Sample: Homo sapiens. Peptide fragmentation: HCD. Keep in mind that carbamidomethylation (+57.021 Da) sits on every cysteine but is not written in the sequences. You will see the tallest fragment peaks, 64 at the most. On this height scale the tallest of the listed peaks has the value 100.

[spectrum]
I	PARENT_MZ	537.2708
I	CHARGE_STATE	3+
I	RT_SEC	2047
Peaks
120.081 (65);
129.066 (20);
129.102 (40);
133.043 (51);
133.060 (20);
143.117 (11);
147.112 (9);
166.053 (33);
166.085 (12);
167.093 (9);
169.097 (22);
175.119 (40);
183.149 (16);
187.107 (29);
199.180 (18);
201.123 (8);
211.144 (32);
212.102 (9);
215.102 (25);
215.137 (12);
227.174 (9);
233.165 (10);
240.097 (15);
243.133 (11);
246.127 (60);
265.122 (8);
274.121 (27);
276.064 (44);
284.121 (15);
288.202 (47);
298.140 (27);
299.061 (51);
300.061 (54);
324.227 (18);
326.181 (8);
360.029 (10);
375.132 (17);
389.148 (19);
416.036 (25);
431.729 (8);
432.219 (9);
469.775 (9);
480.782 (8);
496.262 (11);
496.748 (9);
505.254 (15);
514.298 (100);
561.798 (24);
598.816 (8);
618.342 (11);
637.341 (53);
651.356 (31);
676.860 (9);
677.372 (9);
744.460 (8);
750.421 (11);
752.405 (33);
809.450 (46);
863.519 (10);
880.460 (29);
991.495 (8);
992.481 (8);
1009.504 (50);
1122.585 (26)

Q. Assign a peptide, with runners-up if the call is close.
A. VDCLIEQTHPEIR
Probability: 99%
Runners-up: none

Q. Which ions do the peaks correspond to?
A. y4 at 514.298, imm C(cam) at 133.043, y8 at 1009.504, y2 at 288.202, y1 at 175.119, y6 at 752.405, y5 at 651.356, a2 at 187.107, y7 at 880.460, y9 at 1122.585, b2 at 215.102, y9^2 at 561.798, int DCL at 389.148, b3 at 375.132, y8^2 at 505.254, y10^2 at 618.342, y7-NH3^2 at 432.219, y8-NH3 at 992.481, y7-H2O^2 at 431.729, y5^2 at 326.181, y8-H2O at 991.495

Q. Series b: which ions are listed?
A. b2 and b3.

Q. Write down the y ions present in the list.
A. y1, y2, y4, y5, y6, y7, y8, y9 and y10.

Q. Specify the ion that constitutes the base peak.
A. m/z 514.298, ion y4, the last 4 residues (PEIR), charge 1+.

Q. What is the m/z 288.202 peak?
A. Assignment for m/z 288.202: y2, i.e. the last 2 residues (IR), charge 1+.